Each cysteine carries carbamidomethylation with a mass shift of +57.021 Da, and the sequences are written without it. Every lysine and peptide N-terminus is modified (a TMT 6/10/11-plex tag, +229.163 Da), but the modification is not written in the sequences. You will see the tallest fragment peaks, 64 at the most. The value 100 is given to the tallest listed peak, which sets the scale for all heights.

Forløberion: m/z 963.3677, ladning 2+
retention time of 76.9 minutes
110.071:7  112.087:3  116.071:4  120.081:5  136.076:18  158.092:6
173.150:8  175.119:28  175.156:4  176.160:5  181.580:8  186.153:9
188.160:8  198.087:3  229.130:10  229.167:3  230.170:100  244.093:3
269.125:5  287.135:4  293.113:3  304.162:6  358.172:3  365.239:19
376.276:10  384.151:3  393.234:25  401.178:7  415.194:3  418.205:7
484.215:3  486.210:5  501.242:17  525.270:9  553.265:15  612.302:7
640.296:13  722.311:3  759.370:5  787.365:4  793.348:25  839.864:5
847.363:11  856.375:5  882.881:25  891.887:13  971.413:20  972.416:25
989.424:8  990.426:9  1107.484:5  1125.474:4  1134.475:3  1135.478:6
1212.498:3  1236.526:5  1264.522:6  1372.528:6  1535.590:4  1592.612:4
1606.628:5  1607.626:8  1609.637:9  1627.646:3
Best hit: YCSFS[Phospho]DYEM[Oxidation]NER - 0.85; or YCSFSDY[Phospho]EM[Oxidation]NER - 0.15
Same sequence; the site is what is uncertain.
Monoisotopic mass: 1924.7212 Da
Bond coverage: 7 of 11
From protein: Chorein N-terminal domain-containing protein (PF3D7_0522400, C0H4F8)
Residues the ladder does not order: S5-M9
Fragment matches (top candidate): 112.087 [immonium R-17], 120.081 [immonium F], 136.076 [immonium Y], 158.092 [y1-17], 175.119 [y1], 230.170 [cleaved tag], 287.135 [y2-17], 304.162 [y2], 365.239 [a1], 393.234 [b1], 401.178 [y3-17], 418.205 [y3], 501.242 [y4-64], 525.270 [a2], 553.265 [b2], 612.302 [a3], 640.296 [b3], 759.370 [a4], 787.365 [b4], 793.348 [y6-64], 971.413 [b6-98], 1134.475 [b7-98]

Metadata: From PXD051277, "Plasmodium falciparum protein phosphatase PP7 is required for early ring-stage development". Species of origin: Plasmodium falciparum 3D7. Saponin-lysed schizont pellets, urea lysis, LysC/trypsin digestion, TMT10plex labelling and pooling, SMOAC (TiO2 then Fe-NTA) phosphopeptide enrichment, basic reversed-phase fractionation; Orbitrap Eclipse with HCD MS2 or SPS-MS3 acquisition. Digested with trypsin. Precursors were fragmented using HCD; instrument: Orbitrap Eclipse.